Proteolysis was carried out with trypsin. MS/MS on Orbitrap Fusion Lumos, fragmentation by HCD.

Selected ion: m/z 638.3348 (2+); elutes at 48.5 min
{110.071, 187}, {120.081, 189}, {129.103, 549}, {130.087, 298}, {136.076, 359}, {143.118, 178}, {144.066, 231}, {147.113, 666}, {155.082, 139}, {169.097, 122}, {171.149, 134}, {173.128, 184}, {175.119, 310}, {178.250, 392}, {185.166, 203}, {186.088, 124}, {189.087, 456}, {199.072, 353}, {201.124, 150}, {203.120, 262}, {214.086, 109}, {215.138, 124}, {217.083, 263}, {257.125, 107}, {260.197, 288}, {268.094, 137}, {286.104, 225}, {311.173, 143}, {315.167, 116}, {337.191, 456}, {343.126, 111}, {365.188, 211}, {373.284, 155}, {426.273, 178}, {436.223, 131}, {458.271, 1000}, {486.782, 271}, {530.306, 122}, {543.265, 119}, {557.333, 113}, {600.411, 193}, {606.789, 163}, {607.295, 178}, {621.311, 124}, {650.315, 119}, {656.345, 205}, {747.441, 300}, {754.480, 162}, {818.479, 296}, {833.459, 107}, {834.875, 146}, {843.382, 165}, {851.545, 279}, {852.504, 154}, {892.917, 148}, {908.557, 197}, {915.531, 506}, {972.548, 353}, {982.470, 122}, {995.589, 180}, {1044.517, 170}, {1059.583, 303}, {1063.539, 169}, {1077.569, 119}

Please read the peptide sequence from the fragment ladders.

The precursor, m/z 638.3348 with charge state 2+, has neutral mass 1274.655 Da.

Stepping through the y ions from the C-terminus, beginning from water plus a proton (19.018):
y1 147.113: +128.095 = K
y2 260.197: +113.084 = L/I
y3 373.284: +113.087 = L/I
y5 600.411: +227.127 = a gap that may be A + R, or L/I + N, or Q + V (this step gives no order)
y6 747.441: +147.030 = M(+15.99)
y7 818.479: +71.038 = A
y8 915.531: +97.052 = P
y9 972.548: +57.017 = G
y10 1059.583: +87.035 = S
Between the last y ion and the whole peptide (MH+): 216.08 = a gap that may be D + T, or E + S (this step gives no order)

Sequence with mass gaps: {216.08}SGPAM(ox){227.127}LLK. Mass does not tell L from I, so L stands for either.

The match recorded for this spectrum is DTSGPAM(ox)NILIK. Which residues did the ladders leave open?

216.08 Da is DT, whose residues add up to 216.075.
227.127 Da is NI, whose residues add up to 227.127.
The peptide's calculated mass is 1274.654 Da.

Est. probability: 99%
Annotated peaks: y(1)+ +K = 147.113, y(2)+ +I = 260.197, y(3)+ +L = 373.284, y(5)+ +NI = 600.411, y(6)+ +M(ox) = 747.441, y(7)+ +A = 818.479, y(8)+ +P = 915.531, y(8)++ = 458.271, y(9)+ +G = 972.548, y(9)++ = 486.782, y(10)+ +S = 1059.583, y(10)++ = 530.306, b(2)+ +DT = 217.083, y(1)-H2O+ = 129.103, y(1)-NH3+ = 130.087, y(7)-CH4SO+ = 754.480, y(8)-CH4SO++ = 426.273, y(9)-CH4SO+ = 908.557, y(10)-CH4SO+ = 995.589, b(2)-H2O+ = 199.072, b(3)-H2O+ = 286.104, b(4)-H2O+ = 343.126, a(2)+ = 189.087, internal-GP = 155.082, internal-PA = 169.097, internal-PAM(ox)NIL = 656.345